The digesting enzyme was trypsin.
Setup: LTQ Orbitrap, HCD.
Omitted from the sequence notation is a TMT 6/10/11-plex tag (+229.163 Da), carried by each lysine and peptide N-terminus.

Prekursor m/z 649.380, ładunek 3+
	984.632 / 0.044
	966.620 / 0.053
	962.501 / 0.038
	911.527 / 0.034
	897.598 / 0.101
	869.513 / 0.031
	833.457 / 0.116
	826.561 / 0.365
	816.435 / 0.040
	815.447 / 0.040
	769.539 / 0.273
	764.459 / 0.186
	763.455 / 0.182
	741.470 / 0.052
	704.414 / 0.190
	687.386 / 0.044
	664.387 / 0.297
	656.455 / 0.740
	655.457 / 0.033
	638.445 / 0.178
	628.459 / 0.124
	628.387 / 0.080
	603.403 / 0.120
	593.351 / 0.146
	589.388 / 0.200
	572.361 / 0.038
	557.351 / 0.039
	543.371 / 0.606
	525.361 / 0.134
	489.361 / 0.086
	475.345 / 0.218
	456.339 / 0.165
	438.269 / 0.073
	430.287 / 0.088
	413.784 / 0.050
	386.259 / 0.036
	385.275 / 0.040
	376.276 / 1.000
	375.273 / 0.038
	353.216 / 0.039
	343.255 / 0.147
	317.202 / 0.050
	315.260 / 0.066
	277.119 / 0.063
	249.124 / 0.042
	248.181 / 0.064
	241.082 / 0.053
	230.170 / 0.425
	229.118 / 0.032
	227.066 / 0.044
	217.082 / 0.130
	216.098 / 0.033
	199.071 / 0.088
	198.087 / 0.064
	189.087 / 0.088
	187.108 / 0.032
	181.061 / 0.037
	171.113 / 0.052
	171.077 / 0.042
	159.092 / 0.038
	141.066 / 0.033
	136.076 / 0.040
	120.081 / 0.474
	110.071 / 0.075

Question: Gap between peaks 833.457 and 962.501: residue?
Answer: Peak-to-peak difference 129.044; matches glutamate (E), residue mass 129.043.

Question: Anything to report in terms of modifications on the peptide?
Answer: None to report.

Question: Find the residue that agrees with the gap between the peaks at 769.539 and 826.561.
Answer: The gap is 57.022, which matches glycine (G), residue mass 57.021.

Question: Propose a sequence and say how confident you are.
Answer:
1. LLSILGASEEDNVK | 99%

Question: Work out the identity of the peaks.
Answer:
171.113 → LG internal
189.087 → SE-CO internal
198.087 → GAS-H2O internal
199.071 → SE-H2O internal
216.098 → GAS internal
217.082 → SE internal
230.170 → tag ion
315.260 → a1
343.255 → b1
376.276 → y1
456.339 → b2
475.345 → y2
525.361 → b3-H2O
543.371 → b3
572.361 → y3-NH3
589.388 → y3
628.459 → a4
638.445 → b4-H2O
656.455 → b4
687.386 → y4-NH3
704.414 → y4
769.539 → b5
815.447 → y5-H2O
816.435 → y5-NH3
826.561 → b6
833.457 → y5
897.598 → b7
962.501 → y6
966.620 → b8-H2O
984.632 → b8
Likely interfering peptide: SIYAVFESDVNLK (3+, m/z 648.37): b2 430.287, y2 489.361, b3 593.351, y3 603.403, b4 664.387, b5 763.455